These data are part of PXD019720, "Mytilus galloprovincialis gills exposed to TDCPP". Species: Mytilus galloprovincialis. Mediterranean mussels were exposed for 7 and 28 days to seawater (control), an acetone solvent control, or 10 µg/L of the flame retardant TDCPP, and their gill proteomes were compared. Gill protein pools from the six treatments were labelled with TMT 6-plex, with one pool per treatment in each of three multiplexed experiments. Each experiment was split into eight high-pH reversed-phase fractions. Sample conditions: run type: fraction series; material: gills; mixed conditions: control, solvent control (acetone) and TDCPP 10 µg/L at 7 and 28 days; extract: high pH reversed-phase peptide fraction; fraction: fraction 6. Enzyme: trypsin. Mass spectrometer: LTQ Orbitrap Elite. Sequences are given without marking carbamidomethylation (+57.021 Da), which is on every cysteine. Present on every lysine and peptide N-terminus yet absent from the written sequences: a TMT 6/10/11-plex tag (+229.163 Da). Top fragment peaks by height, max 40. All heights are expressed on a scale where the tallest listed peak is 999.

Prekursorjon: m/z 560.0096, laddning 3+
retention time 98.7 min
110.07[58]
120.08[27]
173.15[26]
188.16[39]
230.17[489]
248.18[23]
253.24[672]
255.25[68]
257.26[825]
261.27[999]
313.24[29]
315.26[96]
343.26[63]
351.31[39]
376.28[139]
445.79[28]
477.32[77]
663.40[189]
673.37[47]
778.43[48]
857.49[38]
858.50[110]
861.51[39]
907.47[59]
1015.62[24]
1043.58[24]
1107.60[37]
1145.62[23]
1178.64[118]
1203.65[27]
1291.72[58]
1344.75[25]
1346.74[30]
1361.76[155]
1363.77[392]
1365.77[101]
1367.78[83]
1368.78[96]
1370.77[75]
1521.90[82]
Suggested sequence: IAKEDWTK, fairly high
PTMs: only the fixed ones; Chemical formula: C69[13C]12H131N14[15N]3O20; Calculated monoisotopic mass: 1677.0070 Da; Protein: S-methyl-5'-thioadenosine phosphorylase (MGAL_10B008149, A0A8B6EJH7); Taxon: Mytilus galloprovincialis; Observed mass: 1677.007 Da
Peak identities: 230.17 intact tag, 315.26 a1, 343.26 b1, 376.28 y1, 477.32 y2, 663.40 y3, 778.43 y4, 907.47 y5, 1015.62 b5